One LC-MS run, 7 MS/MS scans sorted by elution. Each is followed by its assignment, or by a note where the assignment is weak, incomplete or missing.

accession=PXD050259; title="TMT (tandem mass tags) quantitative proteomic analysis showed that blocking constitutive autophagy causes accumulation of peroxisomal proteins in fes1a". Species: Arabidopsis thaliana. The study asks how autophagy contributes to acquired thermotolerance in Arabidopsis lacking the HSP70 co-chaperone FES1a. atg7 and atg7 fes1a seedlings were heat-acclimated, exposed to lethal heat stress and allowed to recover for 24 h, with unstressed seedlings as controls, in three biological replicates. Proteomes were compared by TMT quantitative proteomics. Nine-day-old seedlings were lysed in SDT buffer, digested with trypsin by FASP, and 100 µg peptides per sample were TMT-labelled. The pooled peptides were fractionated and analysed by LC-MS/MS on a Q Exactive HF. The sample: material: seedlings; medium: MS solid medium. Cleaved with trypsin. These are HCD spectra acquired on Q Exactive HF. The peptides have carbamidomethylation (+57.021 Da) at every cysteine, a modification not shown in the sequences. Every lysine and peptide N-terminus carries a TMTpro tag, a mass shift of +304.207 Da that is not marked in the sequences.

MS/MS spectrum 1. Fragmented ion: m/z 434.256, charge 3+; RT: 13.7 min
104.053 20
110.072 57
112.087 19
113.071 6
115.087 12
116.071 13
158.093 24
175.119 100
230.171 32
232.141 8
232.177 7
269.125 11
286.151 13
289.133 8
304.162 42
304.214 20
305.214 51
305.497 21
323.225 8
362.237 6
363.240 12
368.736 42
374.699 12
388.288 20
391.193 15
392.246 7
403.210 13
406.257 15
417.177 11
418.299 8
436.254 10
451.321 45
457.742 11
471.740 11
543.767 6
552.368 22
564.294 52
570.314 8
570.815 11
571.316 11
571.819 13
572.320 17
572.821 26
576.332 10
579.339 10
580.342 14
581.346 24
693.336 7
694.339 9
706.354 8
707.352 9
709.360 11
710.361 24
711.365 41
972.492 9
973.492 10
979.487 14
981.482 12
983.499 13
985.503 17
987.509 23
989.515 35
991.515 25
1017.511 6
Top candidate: unassigned

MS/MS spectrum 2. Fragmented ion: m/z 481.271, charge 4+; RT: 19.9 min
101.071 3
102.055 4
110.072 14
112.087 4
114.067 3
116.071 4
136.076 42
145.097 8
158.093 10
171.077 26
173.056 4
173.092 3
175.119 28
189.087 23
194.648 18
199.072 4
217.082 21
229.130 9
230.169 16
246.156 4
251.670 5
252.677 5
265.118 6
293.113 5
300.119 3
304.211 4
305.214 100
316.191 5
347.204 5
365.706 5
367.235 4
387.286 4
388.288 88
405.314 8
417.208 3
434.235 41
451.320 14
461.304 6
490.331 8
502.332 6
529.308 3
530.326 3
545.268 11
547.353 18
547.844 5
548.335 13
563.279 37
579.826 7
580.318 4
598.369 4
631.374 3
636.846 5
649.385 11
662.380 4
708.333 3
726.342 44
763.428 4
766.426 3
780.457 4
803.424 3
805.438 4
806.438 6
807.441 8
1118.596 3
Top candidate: TDRSKYESTAR
Certainty: confident, 99%
PTMs: only the fixed ones | Chemical formula: C69[13C]14H138N20[15N]4O27
Ions assigned:
immonium E 102.055
immonium R-NH3 112.087
immonium Y 136.076
y1-NH3 158.093
y1 175.119
y2-NH3 229.130
y2 246.156
whole tag 305.214
y3 347.204
y4-NH3 417.208
y4 434.235
y5-H2O 545.268
y5 563.279
y7^2+ 579.826
y6-H2O 708.333
y6 726.342

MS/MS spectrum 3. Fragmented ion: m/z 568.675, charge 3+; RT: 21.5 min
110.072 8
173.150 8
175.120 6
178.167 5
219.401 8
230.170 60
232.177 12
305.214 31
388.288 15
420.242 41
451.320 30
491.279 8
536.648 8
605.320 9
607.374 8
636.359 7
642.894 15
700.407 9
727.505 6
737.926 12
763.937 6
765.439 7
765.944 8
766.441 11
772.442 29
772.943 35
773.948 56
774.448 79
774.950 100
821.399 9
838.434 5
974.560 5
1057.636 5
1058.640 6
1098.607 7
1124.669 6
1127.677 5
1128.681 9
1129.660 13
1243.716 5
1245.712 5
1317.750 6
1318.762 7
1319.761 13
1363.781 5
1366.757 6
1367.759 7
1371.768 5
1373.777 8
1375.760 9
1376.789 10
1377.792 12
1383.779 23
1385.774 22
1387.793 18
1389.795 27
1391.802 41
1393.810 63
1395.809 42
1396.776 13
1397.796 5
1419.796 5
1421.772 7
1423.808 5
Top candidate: DAGGSEKK
Certainty: possible, 50%
Alternative assignments: DANESKK (unlikely, 30%)
The evidence is split between these peptides.
Ions assigned, assuming the first:
whole tag 305.214
b1 420.242
y1 451.320
b2 491.279
b4 605.320
y6^2+ 607.374
y7^2+ 642.894
b6 821.399

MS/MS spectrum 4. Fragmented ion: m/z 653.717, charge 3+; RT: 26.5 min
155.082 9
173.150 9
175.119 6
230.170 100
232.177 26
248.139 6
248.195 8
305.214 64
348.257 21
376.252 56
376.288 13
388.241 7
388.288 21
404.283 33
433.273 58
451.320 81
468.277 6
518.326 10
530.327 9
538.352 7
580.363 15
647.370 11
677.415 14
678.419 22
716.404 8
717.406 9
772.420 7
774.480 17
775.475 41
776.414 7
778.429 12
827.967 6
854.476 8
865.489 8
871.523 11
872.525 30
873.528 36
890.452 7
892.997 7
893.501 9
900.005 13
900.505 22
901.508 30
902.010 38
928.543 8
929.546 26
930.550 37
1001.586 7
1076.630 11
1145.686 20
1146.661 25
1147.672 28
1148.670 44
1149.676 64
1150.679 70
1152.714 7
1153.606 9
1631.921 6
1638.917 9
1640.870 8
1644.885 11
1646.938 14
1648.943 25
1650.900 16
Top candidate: VNEENGKEK
Certainty: probable, 90%
PTMs: only the fixed ones | Chemical formula: C66[13C]21H146N16[15N]6O27
Ions assigned:
whole tag 305.214
a1 376.288
b1 404.283
y1 451.320
b2 518.326
y2 580.363
b3 647.370
b4 776.414
y8^2+ 778.429
b5 890.452
Probable second peptide in the scan: AGPPPEK (2+), giving b2 433.273, b3 530.327, y3 677.415, y5 871.523, y6 928.543

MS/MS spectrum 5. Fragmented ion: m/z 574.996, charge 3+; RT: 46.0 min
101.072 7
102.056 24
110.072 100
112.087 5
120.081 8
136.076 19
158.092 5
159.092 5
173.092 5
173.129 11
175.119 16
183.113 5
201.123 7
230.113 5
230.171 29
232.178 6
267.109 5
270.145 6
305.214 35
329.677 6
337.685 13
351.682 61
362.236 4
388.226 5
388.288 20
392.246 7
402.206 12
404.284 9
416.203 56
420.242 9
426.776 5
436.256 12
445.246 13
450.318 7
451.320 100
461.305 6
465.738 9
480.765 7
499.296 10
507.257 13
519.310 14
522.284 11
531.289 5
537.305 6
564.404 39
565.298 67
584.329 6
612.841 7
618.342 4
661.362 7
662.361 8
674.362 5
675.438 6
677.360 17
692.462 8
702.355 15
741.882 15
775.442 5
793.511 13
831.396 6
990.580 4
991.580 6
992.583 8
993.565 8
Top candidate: MEHEVTQLK
Certainty: confident, 99%
PTMs: only the fixed ones | Chemical formula: C63[13C]14H129N15[15N]4O22S
Ions assigned:
immonium Q 101.072
immonium E 102.056
immonium H 110.072
int. VT-CO 173.129
int. VT-H2O 183.113
int. VT 201.123
int. TQ 230.113
int. EH 267.109
whole tag 305.214
b3^2+ 351.682
b4^2+ 416.203
b1 436.256
y1 451.320
b5^2+ 465.738
b6-H2O^2+ 507.257
a2 537.305
y2 564.404
b2 565.298
a3 674.362
y3-NH3 675.438
y3 692.462
b3 702.355
y4 793.511
b4 831.396

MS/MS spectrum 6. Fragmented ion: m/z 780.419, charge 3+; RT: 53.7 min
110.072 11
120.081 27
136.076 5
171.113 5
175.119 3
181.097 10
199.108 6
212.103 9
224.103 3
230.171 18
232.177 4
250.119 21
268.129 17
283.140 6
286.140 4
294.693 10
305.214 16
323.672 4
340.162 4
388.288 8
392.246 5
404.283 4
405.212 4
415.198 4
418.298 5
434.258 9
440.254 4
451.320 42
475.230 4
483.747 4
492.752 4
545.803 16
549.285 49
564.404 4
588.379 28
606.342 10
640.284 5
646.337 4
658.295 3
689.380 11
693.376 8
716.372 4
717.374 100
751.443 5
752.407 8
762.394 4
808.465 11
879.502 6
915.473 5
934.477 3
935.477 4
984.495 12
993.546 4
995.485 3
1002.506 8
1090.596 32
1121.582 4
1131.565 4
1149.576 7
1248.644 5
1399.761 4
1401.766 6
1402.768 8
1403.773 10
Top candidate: no peptide assigned

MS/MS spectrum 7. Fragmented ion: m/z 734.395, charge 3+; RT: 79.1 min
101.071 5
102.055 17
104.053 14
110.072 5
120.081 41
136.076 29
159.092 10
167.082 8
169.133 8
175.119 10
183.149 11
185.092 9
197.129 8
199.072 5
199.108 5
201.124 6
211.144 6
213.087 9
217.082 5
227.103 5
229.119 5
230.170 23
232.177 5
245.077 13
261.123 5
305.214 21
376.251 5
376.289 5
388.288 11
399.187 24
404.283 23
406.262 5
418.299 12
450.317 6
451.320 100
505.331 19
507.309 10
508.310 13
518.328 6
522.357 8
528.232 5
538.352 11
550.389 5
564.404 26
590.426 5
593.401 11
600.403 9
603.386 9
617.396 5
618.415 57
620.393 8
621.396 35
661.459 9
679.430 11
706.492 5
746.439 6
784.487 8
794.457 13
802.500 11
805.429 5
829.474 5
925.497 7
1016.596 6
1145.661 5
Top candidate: VTLPSVDEMMDDLK
Certainty: confident, 99%
PTMs: only the fixed ones | Chemical formula: C83[13C]14H163N17[15N]4O31S2
Ions assigned:
immonium E 102.055
immonium M 104.053
whole tag 305.214
a1 376.289
int. PSVD 399.187
b1 404.283
y1 451.320
b2 505.331
int. PSVDE 528.232
y2 564.404
b3-H2O 600.403
b3 618.415
y3 679.430
b5-H2O 784.487
y4 794.457
b5 802.500
y5 925.497
b7 1016.596